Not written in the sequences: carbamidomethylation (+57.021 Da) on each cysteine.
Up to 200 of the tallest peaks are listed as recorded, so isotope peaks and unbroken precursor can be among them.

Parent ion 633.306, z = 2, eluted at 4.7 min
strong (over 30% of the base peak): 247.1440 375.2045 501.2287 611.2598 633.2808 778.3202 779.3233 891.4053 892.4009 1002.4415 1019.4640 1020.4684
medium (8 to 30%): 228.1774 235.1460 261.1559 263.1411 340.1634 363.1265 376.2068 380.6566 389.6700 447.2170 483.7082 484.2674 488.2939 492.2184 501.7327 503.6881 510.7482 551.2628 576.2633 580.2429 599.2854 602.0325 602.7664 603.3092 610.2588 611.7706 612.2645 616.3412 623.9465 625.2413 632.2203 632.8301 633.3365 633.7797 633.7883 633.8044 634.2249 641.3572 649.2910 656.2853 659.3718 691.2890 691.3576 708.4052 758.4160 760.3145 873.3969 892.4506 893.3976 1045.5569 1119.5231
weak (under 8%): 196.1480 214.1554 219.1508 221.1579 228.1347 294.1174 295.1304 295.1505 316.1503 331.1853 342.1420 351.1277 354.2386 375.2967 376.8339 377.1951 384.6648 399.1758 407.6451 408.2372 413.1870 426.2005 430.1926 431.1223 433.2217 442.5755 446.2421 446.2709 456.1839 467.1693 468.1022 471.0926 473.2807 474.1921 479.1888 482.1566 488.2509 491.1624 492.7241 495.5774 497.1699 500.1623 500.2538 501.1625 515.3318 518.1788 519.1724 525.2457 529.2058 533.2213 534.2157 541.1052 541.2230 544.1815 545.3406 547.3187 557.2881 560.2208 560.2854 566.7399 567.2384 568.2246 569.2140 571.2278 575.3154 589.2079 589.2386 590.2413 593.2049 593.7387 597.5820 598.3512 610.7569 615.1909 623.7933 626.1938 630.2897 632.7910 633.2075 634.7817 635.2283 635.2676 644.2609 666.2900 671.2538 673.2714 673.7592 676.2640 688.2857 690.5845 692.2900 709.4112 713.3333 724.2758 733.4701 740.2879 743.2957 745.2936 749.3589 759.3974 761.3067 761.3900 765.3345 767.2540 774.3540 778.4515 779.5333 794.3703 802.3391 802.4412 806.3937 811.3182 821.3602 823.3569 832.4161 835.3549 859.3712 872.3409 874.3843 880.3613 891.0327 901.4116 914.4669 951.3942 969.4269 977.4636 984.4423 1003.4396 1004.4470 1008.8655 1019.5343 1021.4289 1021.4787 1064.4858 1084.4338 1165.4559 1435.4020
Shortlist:
1. FVQLSDEDANK 99%
Modified residues: none
Chemical formula: C54H84N14O21
Monoisotopic mass: 1264.5935 Da
Bond coverage: 7 of 10
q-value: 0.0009
Neutral mass: 1264.597 Da
Stretches of unproven order: F1-V2, D8-A9, N10-K11
Assignments: y2 261.1559, y4 447.2170, y5 576.2633, y6 691.2890, y7 778.3202, y8 891.4053, y9 1019.4640, b2 247.1440, b3 375.2045, b5 575.3154, y4-NH3 430.1926, y6-H2O 673.2714, y7-H2O 760.3145, y7-H2O++ 380.6566, y8-H2O 873.3969, y8-NH3 874.3843, y9-NH3 1002.4415, y9-H2O++ 501.2287, y10-NH3++ 551.2628, a2 219.1508, internal-VQ 228.1347, internal-LSD 316.1503, b3 13C 376.2068, y9-H2O++ 13C 501.7327, y6 13C 692.2900, y7 13C 779.3233, y8 13C 892.4009, y8 13C2 893.3976, y9-NH3 13C 1003.4396, y9-NH3 13C2 1004.4470, y9 13C 1020.4684, y9 13C2 1021.4787

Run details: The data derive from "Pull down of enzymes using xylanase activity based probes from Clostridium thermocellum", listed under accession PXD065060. Sample organism: Acetivibrio thermocellus DSM 2360. Sample details: strain: DSM 2360; material: secretome; medium: MTC medium with cellobiose. Cleavage enzyme: trypsin. Measured on timsTOF HT.